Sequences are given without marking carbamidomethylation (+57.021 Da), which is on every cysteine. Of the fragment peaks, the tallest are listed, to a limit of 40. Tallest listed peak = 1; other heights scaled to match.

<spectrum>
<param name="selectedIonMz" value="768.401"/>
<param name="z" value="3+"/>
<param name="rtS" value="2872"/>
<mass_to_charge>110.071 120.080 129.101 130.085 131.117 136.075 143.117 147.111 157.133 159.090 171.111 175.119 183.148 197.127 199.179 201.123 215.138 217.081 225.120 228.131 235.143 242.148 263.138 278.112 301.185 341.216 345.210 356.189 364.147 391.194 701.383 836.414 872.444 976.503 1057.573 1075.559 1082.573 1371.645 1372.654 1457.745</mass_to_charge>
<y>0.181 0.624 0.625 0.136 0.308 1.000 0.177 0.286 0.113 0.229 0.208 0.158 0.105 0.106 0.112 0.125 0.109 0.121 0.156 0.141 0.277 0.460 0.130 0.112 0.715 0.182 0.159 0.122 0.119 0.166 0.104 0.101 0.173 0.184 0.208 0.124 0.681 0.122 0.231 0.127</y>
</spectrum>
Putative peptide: IQNYLSQPFHVAEVFTGAPGK, probability 90%
Modifications: none | Calculated monoisotopic mass: 2302.1746 Da | Matched intensity: 58% | Bonds covered: 7 of 20 | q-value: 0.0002 | Neutral mass: 2302.181 Da | Order taken from the database: I1-Q2, Y4-L5, S6-H10, A12-A18, P19-G20
Marked peaks:
- 147.111: y(1)
- 301.185: y(3)
- 976.503: y(10)
- 1075.559: y(11)
- 836.414: y(16)^2
- 242.148: b(2)
- 356.189: b(3)
- 129.101: y(1)-18
- 130.085: y(1)-17
- 225.120: b(2)-17
- 143.117: int. VA-28
- 171.111: int. VA
- 201.123: int. LS
- 278.112: int. NY
- 391.194: int. NYL
- 110.071: imm H
- 120.080: imm F
- 136.075: imm Y

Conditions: Sample conditions: organism: human gut metagenome; material: feces (ex vivo cultured gut microbiota). Protease for the digest: trypsin. Acquisition details: instrument Orbitrap Exploris 480, fragmentation HCD.